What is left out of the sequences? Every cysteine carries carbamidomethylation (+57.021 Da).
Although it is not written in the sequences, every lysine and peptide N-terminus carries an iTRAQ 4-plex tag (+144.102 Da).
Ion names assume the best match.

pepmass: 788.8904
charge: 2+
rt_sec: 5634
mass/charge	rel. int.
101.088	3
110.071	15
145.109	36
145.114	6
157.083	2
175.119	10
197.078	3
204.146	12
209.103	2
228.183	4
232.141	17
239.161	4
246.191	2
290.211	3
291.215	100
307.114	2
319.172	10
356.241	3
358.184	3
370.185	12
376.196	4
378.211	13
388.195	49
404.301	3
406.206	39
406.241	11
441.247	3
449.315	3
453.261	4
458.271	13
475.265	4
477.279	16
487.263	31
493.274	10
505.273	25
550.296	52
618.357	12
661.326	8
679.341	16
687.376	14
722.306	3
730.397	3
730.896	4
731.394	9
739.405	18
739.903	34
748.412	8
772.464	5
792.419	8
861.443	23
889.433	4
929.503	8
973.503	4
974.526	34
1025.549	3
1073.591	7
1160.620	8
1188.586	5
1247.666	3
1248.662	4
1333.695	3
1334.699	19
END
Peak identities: 291.215: y1 | 406.241: y2 | 493.274: y3 | 550.296: y4 | 679.341: y5 | 792.419: y6 | 232.141: b1 | 319.172: b2 | 406.206: b3 | 505.273: b4 | 618.357: b5 | 475.265: y3-H2O | 661.326: y5-H2O | 861.443: y7-H3PO4 | 974.526: y8-H3PO4 | 1073.591: y9-H3PO4 | 1160.620: y10-H3PO4 | 1247.666: y11-H3PO4 | 388.195: b3-H2O | 487.263: b4-H2O | 687.376: b6-H3PO4 | 929.503: b8-H3PO4 | 1188.586: b11-H3PO4 | 204.146: a1 | 378.211: a3 | 477.279: a4 | 739.903: parent-H3PO4^2 | 145.109: whole tag | 1248.662: y11-H3PO4 M+1
Top candidate: SSSVLS(+79.97)LEGSDK
Probability correct: 99%
Modifications: phosphorylation on S6
Chemical formula: C57[13C]6H110N15[15N]2O27P
Calculated mass: 1575.7637 Da
Precursor mass error: +1.6 ppm
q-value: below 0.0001
Protein: Pleckstrin homology domain-containing family G member 3 (Plekhg3, Q4VAC9)
Location: 757-768
Taxon: Mus musculus
Measured neutral mass: 1575.766 Da

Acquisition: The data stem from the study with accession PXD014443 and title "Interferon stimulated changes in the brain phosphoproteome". The sample was sourced from Mus musculus. The sample: material: primary astrocytes; extract: singly phosphorylated peptides; fraction: 2. The protease here was trypsin. Spectrometer: Q Exactive.